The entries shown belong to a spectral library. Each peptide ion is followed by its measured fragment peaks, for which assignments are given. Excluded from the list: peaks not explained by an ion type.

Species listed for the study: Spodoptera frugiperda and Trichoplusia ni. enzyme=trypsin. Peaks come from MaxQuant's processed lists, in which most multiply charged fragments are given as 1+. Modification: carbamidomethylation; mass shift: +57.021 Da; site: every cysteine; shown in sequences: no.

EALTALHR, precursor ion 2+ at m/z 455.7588
158.092|0.02 = y_1-NH3 / 173.092|0.22 = a_2 / 175.119|0.30 = y_1 / 183.077|0.09 = b_2-H2O
187.144|0.03 = int. LT-CO / 201.087|0.22 = b_2 / 215.140|0.04 = int. LT / 248.654|0.02 = y_4++
290.173|0.02 = y_5-H2O++ / 295.154|0.09 = y_2-NH3 / 312.178|0.19 = y_2 / 314.172|0.02 = b_3
397.210|0.07 = b_4-H2O / 425.262|0.27 = y_3 / 496.300|0.51 = y_4 / 579.338|0.03 = y_5-H2O
597.347|1.00 = y_5 / 710.432|0.42 = y_6 / 781.472|0.06 = y_7
Probability correct: 99%

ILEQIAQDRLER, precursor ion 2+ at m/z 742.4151
175.119|0.04 = y_1 / 199.181|0.02 = a_2 / 227.176|0.02 = b_2 / 484.277|0.01 = b_4
573.344|0.02 = y_4 / 870.441|0.04 = y_7-NH3 / 983.532|0.02 = y_8-NH3 / 1128.613|0.02 = y_9
1240.634|0.03 = y_10-NH3 / 1309.702|0.04 = b_11 / 1370.740|0.01 = y_11 / 1483.824|1.00 = p
Probability correct: 99%

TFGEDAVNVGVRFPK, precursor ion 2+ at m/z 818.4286
120.081|0.03 = imm. F / 221.128|0.55 = a_2 / 244.167|0.12 = y_2 / 249.123|0.16 = b_2
306.146|0.07 = b_3 / 547.338|0.04 = y_4 / 603.241|0.06 = b_6-H2O / 621.251|0.05 = b_6
646.396|0.04 = y_5 / 703.426|0.42 = y_6 / 802.488|0.18 = y_7 / 899.513|0.04 = y_8-NH3
916.539|0.77 = y_8 / 1015.611|0.26 = y_9 / 1086.644|0.40 = y_10 / 1201.684|0.25 = y_11
1245.637|0.04 = b_12 / 1330.691|0.04 = y_12 / 1370.694|0.07 = y_13-NH3 / 1387.732|1.00 = y_13
Probability correct: 99%

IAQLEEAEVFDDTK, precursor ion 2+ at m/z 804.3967
147.113|0.18 = y_1 / 185.129|0.26 = b_2 / 200.104|0.32 = int. AQ / 242.152|0.27 = int. QL
248.160|0.18 = y_2 / 313.188|0.90 = b_3 / 625.286|0.95 = y_5 / 724.354|0.25 = y_6
924.433|1.00 = y_8 / 1053.481|0.25 = y_9 / 1182.522|0.89 = y_10 / 1295.603|0.72 = y_11
Probability correct: 99%

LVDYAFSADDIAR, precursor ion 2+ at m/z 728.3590
120.080|0.02 = imm. F / 136.075|0.07 = imm. Y / 175.119|0.11 = y_1 / 185.165|0.49 = a_2
213.160|0.21 = b_2 / 235.107|0.05 = int. YA / 246.156|0.03 = y_2 / 251.103|0.12 = int. DY-CO
279.098|0.12 = int. DY / 328.186|0.33 = b_3 / 350.134|0.17 = int. DYA / 359.241|0.14 = y_3
378.165|0.05 = int. VDY / 449.201|0.02 = int. VDYA / 469.206|0.01 = int. YAFS / 474.269|0.16 = y_4
534.291|0.02 = a_5 / 562.286|0.02 = b_5 / 589.294|0.03 = y_5 / 660.332|0.16 = y_6
747.363|0.61 = y_7 / 894.432|0.99 = y_8 / 965.468|0.73 = y_9 / 1128.529|0.44 = y_10
1243.558|1.00 = y_11 / 1342.621|0.05 = y_12
Probability correct: 99%